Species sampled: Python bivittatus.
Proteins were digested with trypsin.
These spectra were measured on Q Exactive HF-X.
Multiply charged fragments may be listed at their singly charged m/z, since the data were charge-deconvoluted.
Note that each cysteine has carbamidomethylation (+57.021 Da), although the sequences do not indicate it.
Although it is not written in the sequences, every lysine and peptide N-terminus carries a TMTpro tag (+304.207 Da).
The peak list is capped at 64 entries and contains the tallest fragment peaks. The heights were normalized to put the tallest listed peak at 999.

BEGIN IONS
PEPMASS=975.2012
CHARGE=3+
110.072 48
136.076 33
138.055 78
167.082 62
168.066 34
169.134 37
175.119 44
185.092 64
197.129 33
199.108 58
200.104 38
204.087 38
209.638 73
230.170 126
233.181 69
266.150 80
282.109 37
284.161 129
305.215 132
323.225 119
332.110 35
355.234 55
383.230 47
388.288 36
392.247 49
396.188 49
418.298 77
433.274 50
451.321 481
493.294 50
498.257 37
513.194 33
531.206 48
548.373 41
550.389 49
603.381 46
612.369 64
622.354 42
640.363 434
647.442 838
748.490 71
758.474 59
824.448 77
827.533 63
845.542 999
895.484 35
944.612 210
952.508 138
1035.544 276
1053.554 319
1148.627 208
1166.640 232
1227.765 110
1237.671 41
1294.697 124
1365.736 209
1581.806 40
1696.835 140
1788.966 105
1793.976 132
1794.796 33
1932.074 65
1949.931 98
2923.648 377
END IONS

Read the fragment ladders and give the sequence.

From precursor m/z 975.2012 and charge 3+, the neutral mass comes to 2922.582 Da.

y series, C-terminal residue first, counted from water plus a proton (19.018):
y1 451.321: +432.303 = K(+304.21)
y2 550.389: +99.068 = V
y3 647.442: +97.053 = P
y4 748.490: +101.048 = T
y5 845.542: +97.052 = P
y6 944.612: +99.070 = V
y? 1227.765: +283.153 = unidentified residues
End of the y ladder to MH+: 1695.82 = unidentified residues

b series, read from the N-terminus, starting from a proton (1.007):
b1 392.247: +391.240 = S with the terminal +304.21
b2 493.294: +101.047 = T
b3 640.363: +147.069 = F
b5 824.448: +184.085 = tentatively P + S, order unknown
b6 952.508: +128.060 = Q
b7 1053.554: +101.046 = T
b8 1166.640: +113.086 = L/I
b9 1294.697: +128.057 = Q
b10 1365.736: +71.039 = A
b12 1581.806: +216.070 = tentatively D + T, or E + S, order unknown
b13 1696.835: +115.029 = D

What the steps support is STF{184.085}QTLQA{216.070}D{283.153}VPTPVK; they leave the rest open. Any L could be I.

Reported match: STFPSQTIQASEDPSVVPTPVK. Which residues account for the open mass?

184.085 Da is PS, whose residues add up to 184.085.
216.070 Da is SE, whose residues add up to 216.075.
283.153 Da is PSV, whose residues add up to 283.153.
The whole peptide comes to 2922.584 Da, against 2922.582 measured.

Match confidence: near certain
Ions assigned: 845.542: y5; 647.442: y3; 451.321: y1; 640.363: b3; 1053.554: b7; 1035.544: b7-18; 1166.640: b8; 944.612: y6; 1365.736: b10; 1148.627: b8-18; 1696.835: b13; 952.508: b6; 305.215: cleaved tag; 284.161: internal PSV; 1294.697: b9; 1227.765: y9; 266.150: internal PSV-18; 824.448: b5; 748.490: y4; 185.092: internal PS; 612.369: a3; 827.533: y5-18; 167.082: internal PS-18; 199.108: internal PT; 493.294: b2; 392.247: b1; 550.389: y2; 383.230: internal PSVV; 622.354: b3-18; 1581.806: b12; 200.104: internal QA; 169.134: internal VP-28; 332.110: internal SED; 197.129: internal VP